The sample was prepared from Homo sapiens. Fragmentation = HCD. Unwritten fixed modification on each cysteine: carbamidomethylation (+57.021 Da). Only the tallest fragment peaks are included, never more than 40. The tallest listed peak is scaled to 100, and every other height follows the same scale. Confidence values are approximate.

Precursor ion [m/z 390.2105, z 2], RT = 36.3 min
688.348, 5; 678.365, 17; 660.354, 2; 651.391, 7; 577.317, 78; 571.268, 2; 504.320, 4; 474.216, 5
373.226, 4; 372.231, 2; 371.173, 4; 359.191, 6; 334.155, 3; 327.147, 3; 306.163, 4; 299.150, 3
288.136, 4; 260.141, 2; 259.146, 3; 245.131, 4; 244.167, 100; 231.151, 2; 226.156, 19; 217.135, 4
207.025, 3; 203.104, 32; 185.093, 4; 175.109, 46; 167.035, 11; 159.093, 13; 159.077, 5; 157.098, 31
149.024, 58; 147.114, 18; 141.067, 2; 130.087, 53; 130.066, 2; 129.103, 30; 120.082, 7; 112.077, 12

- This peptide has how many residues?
  Number of residues: 6.

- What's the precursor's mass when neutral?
  A neutral mass of 778.406 Da follows from (m/z − 1.00728) × 2.

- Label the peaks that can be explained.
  {"147.114": "y1", "244.167": "y2", "577.317": "y4", "678.365": "y5", "203.104": "b2", "129.103": "y1-18", "130.087": "y1-17", "226.156": "y2-18", "373.226": "y3-18", "660.354": "y5-18", "185.093": "b2-18", "371.173": "b3-18", "175.109": "a2", "217.135": "FP-28 internal", "245.131": "FP internal", "260.141": "TW-28 internal", "288.136": "TW internal", "306.163": "WF-28 internal", "334.155": "WF internal", "120.082": "imm. F", "159.093": "imm. W"}

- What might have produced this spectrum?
  * TTWFPK 95%

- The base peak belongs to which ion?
  The peak at m/z 244.167 comes from y2, that is, the last 2 residues (PK), charge 1+.